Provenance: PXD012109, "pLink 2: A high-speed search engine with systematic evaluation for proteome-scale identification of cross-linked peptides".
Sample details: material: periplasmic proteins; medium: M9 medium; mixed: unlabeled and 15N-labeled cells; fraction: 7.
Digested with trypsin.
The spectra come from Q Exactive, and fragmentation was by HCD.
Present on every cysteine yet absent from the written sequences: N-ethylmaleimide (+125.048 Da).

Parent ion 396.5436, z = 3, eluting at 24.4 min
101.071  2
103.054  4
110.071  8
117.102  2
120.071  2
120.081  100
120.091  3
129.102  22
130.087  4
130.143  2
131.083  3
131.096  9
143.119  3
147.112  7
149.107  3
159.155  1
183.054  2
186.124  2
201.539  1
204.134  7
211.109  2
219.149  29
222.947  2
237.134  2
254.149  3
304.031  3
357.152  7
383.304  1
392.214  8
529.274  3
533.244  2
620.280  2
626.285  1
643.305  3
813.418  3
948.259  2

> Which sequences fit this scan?
FVQGLNHSTGK (0.99)

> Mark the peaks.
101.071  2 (imm. Q)
103.054  4 (unassigned)
110.071  8 (imm. H)
117.102  2 (unassigned)
120.071  2 (unassigned)
120.081  100 (imm. F)
120.091  3 (unassigned)
129.102  22 (y1-H2O)
130.087  4 (y1-NH3)
130.143  2 (unassigned)
131.083  3 (unassigned)
131.096  9 (unassigned)
143.119  3 (unassigned)
147.112  7 (y1)
149.107  3 (unassigned)
159.155  1 (unassigned)
183.054  2 (unassigned)
186.124  2 (y2-H2O)
201.539  1 (unassigned)
204.134  7 (y2)
211.109  2 (unassigned)
219.149  29 (a2)
222.947  2 (unassigned)
237.134  2 (unassigned)
254.149  3 (unassigned)
304.031  3 (unassigned)
357.152  7 (unassigned)
383.304  1 (unassigned)
392.214  8 (y4)
529.274  3 (y5)
533.244  2 (unassigned)
620.280  2 (unassigned)
626.285  1 (y6-NH3)
643.305  3 (unassigned)
813.418  3 (y8)
948.259  2 (unassigned)

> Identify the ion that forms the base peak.
The peak at m/z 120.081 is imm. F: the immonium ion of phenylalanine.

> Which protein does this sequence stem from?
Glycerophosphodiester phosphodiesterase, periplasmic (glpQ, P09394), residues 154 to 164.

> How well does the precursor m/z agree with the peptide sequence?
Calc. m/z 396.5438, error -0.4 ppm.

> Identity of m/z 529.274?
You are looking at y5 at m/z 529.274, which corresponds to the last 5 residues (HSTGK), charge 1+.